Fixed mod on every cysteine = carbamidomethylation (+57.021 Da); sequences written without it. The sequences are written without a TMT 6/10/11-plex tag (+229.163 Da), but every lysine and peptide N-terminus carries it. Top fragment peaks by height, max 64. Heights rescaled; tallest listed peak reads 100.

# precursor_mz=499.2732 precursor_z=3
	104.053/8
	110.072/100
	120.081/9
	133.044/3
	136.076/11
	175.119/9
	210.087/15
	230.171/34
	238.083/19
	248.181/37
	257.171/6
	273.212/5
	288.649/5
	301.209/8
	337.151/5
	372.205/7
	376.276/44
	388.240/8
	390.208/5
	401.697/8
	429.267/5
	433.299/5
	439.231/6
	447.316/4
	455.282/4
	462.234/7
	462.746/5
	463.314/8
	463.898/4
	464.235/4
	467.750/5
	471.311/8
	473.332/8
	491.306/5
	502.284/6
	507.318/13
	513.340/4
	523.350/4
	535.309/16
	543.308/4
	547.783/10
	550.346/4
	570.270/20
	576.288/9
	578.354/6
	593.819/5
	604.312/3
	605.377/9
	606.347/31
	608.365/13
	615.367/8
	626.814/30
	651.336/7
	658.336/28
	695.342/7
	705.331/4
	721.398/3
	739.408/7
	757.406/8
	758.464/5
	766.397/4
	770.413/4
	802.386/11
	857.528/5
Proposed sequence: AQNDVMTMK, probability 99%
PTMs: only the fixed ones
Elemental formula: C57[13C]8H112N14[15N]2O19S2
Theoretical neutral mass: 1494.7940 Da
Intensity explained: 25%
From protein: B-cell receptor-associated protein (Bcap29, Q5XIU4)
Position in protein: 201-209
Precursor neutral mass: 1494.798 Da
Residues the ladder does not order: none
Fragment assignments: {"y1": 376.28, "y2": 507.32, "y3": 608.37, "y4": 739.41, "b1": 301.21, "b2": 429.27, "b3": 543.31, "b4": 658.34, "b5": 757.41, "y4-H2O": 721.40, "a1": 273.21, "imm(M)": 104.05, "tag ion": 230.17}

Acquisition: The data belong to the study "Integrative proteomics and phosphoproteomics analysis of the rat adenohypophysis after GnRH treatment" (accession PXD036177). This one is from Rattus norvegicus. Enzyme: trypsin. These are HCD spectra acquired on Q Exactive HF.